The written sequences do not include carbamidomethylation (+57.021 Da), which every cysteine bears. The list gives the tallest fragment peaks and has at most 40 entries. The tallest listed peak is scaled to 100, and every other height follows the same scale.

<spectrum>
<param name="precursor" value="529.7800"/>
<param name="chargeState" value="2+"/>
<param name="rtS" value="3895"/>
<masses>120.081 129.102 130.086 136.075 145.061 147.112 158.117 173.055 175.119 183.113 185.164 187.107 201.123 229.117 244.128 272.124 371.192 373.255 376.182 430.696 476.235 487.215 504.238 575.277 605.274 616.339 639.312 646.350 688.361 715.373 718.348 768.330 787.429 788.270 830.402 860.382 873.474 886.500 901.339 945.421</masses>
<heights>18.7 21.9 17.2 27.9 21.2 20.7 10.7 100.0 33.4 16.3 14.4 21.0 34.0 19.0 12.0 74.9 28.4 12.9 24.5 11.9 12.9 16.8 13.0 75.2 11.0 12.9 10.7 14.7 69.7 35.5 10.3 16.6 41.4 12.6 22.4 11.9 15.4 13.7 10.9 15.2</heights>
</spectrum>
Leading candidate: (+43.01)-EVVIAQNDK
Probability: 90%
Mods: carbamylation on the N-terminus; Elemental formula: C44H75N13O17; Mass error: +4.8 ppm; Intensity explained: 56%; Protein match: Protein transport protein Sec31A (SEC31A, O94979); Location: 112-120; Species: Homo sapiens; Observed mass: 1057.545 Da
What each peak is:
| m/z | ion |
|---|---|
| 129.102 | y1-H2O |
| 130.086 | y1-NH3 |
| 145.061 | a1 |
| 147.112 | y1 |
| 173.055 | b1 |
| 244.128 | a2 |
| 272.124 | b2 |
| 371.192 | b3 |
| 376.182 | y3 |
| 487.215 | y4-NH3 |
| 504.238 | y4 |
| 575.277 | y5 |
| 688.361 | y6 |
| 787.429 | y7 |
| 886.500 | y8 |

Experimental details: The sample comes from Homo sapiens. Digestion of the proteins employed trypsin. Precursors were fragmented using HCD.